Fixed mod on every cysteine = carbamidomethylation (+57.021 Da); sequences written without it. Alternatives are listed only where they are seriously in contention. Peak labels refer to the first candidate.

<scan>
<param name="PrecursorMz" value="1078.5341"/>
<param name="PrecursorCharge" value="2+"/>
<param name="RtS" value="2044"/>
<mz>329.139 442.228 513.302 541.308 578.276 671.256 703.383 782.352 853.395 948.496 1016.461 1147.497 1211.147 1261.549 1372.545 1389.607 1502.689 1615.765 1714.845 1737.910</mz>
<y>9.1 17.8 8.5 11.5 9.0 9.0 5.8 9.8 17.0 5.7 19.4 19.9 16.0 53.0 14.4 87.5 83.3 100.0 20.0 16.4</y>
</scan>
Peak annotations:
y6 578.28
y8 782.35
y9 853.40
y10 1016.46
y11 1147.50
y12 1261.55
y13 1389.61
y14 1502.69
y15 1615.77
y16 1714.85
b4 442.23
b5 541.31
a5 513.30
Best match: VLNDVLLQNMYAGFAGSMGR
P(correct): 99%
Formula: C94H150N26O28S2 | Theoretical neutral mass: 2155.0554 Da | Share of listed intensity explained: 86% | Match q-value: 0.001 | Neutral mass: 2155.054 Da | Stretches of unproven order: V1-D4, G13-F14, A15-R20

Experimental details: This sample is of Arabidopsis thaliana origin. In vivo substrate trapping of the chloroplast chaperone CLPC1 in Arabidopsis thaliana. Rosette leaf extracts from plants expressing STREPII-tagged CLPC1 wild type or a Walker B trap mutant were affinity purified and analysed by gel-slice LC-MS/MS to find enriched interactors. Experimental condition: material: rosette leaf, StrepTactin affinity eluate. Digest: trypsin. The spectra were recorded on Q Exactive.